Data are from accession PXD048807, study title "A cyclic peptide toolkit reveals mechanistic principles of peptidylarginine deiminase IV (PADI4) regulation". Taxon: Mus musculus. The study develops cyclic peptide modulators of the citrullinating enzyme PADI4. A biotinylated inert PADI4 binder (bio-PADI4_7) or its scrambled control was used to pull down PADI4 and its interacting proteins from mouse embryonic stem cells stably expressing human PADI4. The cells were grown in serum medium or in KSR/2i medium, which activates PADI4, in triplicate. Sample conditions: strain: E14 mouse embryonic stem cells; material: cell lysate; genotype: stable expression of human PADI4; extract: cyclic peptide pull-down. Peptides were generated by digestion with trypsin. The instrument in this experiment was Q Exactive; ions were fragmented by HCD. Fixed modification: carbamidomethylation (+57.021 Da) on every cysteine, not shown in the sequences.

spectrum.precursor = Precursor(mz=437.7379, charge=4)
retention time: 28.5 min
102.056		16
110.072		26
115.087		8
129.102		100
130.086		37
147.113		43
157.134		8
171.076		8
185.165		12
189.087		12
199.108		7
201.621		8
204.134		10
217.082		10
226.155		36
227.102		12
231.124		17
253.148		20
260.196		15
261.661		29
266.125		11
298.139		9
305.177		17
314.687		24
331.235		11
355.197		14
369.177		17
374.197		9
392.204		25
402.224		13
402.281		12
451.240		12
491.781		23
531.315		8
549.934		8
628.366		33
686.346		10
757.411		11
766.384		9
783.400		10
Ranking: {"GKHQVSEPKEPEAAIK": "99%"}
Modified residues: none; Theoretical neutral mass: 1746.9264 Da; Backbone bonds with an ion: 8 of 15; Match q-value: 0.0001; Protein: DNA (cytosine-5)-methyltransferase 1 (Dnmt1, P13864); Residues: 1123-1138; Organism: Mus musculus; Neutral mass: 1746.922 Da; Stretches of unproven order: G1-Q4, V5-E7, P8-K9, E12-A13
Assigned peaks: y1-H2O 129.102, y1 147.113, y1-NH3 130.086, y6 628.366, imm. H 110.072, y6++ 314.687, y9++ 491.781, int. PEAA 369.177, imm. E 102.056, y2 260.196, int. EPK 355.197, b4 451.240, y7 757.411, y3 331.235, b7 766.384, b10+++ 374.197, int. PEA 298.139, y5 531.315